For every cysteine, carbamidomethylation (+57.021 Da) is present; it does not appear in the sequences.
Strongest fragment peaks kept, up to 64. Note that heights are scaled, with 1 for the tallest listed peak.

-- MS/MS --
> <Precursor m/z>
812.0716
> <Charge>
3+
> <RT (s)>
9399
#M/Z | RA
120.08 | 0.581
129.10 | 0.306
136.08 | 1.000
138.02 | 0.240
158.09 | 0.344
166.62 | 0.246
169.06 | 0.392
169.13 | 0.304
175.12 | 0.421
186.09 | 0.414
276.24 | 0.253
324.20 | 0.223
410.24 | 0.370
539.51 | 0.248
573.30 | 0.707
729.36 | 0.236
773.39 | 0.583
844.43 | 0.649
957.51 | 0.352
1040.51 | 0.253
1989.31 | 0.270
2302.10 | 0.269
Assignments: 175.12 (y(1)), 573.30 (y(5)), 773.39 (y(7)), 844.43 (y(8)), 957.51 (y(9)), 186.09 (b(2)), 2302.10 (y(21)-H2O), 169.06 (b(2)-NH3), 158.09 (a(2)), 410.24 (int PVVN), 136.08 (imm. Y)
Candidates:
#1 NADYAEQPVVNYLLAAEAAQQR (prob. 90%)
PTMs: none
Formula: C106H164N30O36
Calculated monoisotopic mass: 2433.1925 Da
Precursor error: +0.2 ppm
Matched intensity: 64%
Protein's organism: Proteus mirabilis
Measured neutral mass: 2433.193 Da

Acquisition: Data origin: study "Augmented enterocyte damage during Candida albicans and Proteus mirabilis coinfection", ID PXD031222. The study's record names Candida albicans and Proteus mirabilis HI4320. Conditions of this sample: strain: HI4320; medium: KBM cell culture medium; treatment: none (unconditioned medium); time: 5 h. Proteins were proteolysed with trypsin. Acquisition was done on Q Exactive HF.